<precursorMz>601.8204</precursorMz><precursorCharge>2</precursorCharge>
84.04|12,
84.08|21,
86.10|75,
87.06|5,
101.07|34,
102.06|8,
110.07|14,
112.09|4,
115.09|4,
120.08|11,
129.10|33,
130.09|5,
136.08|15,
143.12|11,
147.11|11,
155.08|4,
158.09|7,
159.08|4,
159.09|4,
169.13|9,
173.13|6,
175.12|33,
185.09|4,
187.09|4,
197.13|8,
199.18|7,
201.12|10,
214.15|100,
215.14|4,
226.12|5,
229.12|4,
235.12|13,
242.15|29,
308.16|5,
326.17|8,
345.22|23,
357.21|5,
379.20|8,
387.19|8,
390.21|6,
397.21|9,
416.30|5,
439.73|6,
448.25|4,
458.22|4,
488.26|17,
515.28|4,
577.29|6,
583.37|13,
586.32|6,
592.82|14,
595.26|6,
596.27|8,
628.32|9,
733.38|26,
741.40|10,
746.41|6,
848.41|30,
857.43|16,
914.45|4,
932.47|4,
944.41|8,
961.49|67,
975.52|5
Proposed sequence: (cam)-AIIDGVESVSR (65%)
Peaks accounted for: 214.15 (a2) | 86.10 (immonium L/I) | 961.49 (y9) | 101.07 (a1) | 175.12 (y1) | 848.41 (y8) | 242.15 (b2) | 733.38 (y7) | 592.82 (precursor-18(2+)) | 84.04 (immonium E-18) | 201.12 (int(ID-28)) | 102.06 (immonium E) | 158.09 (y1-17) | 577.29 (y5) | 112.09 (immonium R-17) | 229.12 (int(ID)) | 448.25 (y4)

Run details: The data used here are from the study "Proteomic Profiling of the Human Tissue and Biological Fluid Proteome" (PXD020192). Sampled organism(s): Homo sapiens. Experimental condition: material: medulla oblongata; clinical group: normal. The digesting enzyme was trypsin. Spectra were acquired by HCD fragmentation; the instrument was Q Exactive HF.